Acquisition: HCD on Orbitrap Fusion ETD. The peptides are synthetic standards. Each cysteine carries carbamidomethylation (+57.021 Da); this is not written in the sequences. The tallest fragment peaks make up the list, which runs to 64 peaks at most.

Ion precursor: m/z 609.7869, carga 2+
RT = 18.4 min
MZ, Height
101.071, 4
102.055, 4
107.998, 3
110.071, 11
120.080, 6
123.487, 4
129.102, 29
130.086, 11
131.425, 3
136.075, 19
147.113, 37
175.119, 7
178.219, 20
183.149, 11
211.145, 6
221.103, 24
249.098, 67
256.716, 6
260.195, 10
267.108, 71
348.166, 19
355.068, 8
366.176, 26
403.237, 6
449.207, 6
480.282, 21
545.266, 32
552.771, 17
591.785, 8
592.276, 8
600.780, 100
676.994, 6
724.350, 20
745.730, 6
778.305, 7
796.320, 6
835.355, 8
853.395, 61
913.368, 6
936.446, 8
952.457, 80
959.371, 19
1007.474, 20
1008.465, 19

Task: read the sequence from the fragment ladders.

The precursor's neutral mass is 1217.559 Da, given m/z 609.7869 and charge 2+.

y series (read from the C-terminus; start 19.018, water plus a proton):
y1 147.113: +128.095 = K
y2 260.195: +113.082 = L/I
y4 480.282: +220.087 = tentatively G + Y, order unknown
y6 724.350: +244.068 = tentatively D + E, order unknown
y7 853.395: +129.045 = E
y8 952.457: +99.062 = V
Taking the last y ion from MH+ leaves 266.11 = tentatively E + H, order unknown

Start at 1.007 (a proton) and follow the b series from the N-terminus:
b2 267.108: +266.101 = tentatively E + H, order unknown
b3 366.176: +99.068 = V
b 796.320: +430.144 = an unresolved gap
b 959.371: +163.051 = Y
MH+ minus water minus the last b ion: 241.18 = tentatively K + L/I, order unknown

From b 796.320, y 480.282 and the neutral mass: 57.03 = G

These steps get as far as [266.101 Da]VE[244.068 Da]GYLK, leaving the gaps open. L = Leu or Ile.

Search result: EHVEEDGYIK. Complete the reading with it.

EH weighs 266.102, for the gap of 266.101.
ED weighs 244.070, for the gap of 244.068.
The whole peptide comes to 1217.556 Da, against 1217.559 measured.

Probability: 99%
Identified fragments: 600.78 is prec-H2O 2+ | 952.46 is y8 | 267.11 is b2 | 249.10 is b2-H2O | 853.40 is y7 | 147.11 is y1 | 545.27 is y9 2+ | 129.10 is y1-H2O | 366.18 is b3 | 480.28 is y4 | 724.35 is y6 | 136.08 is immonium Y | 959.37 is b8 | 348.17 is b3-H2O | 130.09 is y1-NH3 | 110.07 is immonium H | 260.20 is y2 | 778.31 is b7-H2O | 449.21 is DGYI internal | 796.32 is b7 | 102.06 is a1